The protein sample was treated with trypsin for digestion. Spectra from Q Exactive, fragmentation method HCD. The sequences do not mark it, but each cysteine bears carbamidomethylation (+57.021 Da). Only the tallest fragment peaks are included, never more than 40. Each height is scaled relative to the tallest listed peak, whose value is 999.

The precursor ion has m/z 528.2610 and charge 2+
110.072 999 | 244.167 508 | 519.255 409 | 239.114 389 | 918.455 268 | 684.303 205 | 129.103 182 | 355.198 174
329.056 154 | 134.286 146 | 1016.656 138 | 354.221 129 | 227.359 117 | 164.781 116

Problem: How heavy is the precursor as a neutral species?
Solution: Result 1054.507 Da; calc: (m/z − 1.00728) × 2.

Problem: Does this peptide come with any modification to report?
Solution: The answer is no.

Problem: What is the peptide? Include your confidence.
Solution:
1. HTQTTDQPK | 0.99

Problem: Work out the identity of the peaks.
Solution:
110.07 immonium H
244.17 y2
519.26 precursor-H2O(2+)
239.11 b2
918.46 y8
684.30 b6
129.10 y1-H2O
355.20 y3-NH3

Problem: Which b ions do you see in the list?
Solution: b2 and b6.

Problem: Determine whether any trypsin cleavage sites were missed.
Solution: There are none.

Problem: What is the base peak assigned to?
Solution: At m/z 110.072: immonium H, corresponding to the immonium ion of histidine.